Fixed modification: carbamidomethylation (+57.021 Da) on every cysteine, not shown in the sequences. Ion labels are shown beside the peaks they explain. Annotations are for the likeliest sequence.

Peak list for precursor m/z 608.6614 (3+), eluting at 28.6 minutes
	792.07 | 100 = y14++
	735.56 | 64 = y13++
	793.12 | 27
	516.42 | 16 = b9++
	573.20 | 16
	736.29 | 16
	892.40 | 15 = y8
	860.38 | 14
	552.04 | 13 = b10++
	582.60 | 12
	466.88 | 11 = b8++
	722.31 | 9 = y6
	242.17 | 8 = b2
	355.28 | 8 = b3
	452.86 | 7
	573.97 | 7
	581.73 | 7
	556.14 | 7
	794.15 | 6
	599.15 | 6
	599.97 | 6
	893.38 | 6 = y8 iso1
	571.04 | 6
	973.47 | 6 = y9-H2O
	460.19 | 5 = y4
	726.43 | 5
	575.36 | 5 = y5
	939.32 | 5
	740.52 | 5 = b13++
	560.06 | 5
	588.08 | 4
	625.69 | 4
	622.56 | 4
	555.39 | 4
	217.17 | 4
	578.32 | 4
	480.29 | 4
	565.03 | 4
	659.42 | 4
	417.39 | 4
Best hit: LKLPEDHVVAFDDAVR
Reliability: high
Mods: none
Formula: C82H130N22O25
Monoisotopic mass: 1822.9577 Da
Precursor mass error: +2.5 ppm
Share of listed intensity explained: 59%
Species: Eubacterium limosum
Observed mass: 1822.962 Da
Order not shown by the fragments: L1-K2, P4-V8, A14-R16

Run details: Sample source (organism): Eubacterium limosum. Cells lysed (RIPA, urea/thiourea), TCA precipitated, reduced, alkylated, trypsin digested; online 2D LC (high-pH C18 in 8 fractions, then low-pH C18) on Orbitrap Fusion, data-dependent MS/MS. Sample conditions: strain: ATCC 8486; genome: CP019962.1; material: cells; treatment: gamma-butyrobetaine as growth substrate; dose: 50 mM; medium: defined anaerobic low salt medium. The proteins had been digested by trypsin. Data were collected on Orbitrap Fusion. Fragment tolerance: 0.5 m/z.